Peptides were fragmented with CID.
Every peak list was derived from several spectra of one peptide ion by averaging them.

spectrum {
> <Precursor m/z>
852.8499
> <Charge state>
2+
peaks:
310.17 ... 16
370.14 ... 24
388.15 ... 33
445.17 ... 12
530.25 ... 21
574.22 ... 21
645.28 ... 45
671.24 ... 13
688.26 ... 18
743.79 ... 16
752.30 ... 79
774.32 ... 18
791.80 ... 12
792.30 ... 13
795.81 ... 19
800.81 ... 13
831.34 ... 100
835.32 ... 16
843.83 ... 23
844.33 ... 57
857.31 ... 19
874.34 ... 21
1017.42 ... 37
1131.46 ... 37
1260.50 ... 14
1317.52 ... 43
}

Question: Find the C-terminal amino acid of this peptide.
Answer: K, that is, lysine.

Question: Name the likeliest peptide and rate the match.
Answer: NSWGENWGEN[Deamidated]GYYK (confidence 99%)

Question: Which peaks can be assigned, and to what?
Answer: y2 at 310.17, b3-H2O at 370.14, b3 at 388.15, b4 at 445.17, y4 at 530.25, b5 at 574.22, y5 at 645.28, b6-NH3 at 671.24, b6 at 688.26, y12-NH3 2+ at 743.79, y12 2+ at 752.30, y6 at 774.32, y13 2+ at 795.81, y7 at 831.34, precursor-H2O 2+ at 843.83, precursor-NH3 2+ at 844.33, b7-NH3 at 857.31, b7 at 874.34, y8 at 1017.42, y9 at 1131.46, y10 at 1260.50, y11 at 1317.52

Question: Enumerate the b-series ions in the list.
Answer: b3, b4, b5, b6 and b7.

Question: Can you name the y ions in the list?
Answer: y2, y4, y5, y6, y7, y8, y9, y10, y11, y12 and y13.

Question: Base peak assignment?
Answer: Peak m/z 831.34 -> y7: the last 7 residues (GENGYYK), charge 1+.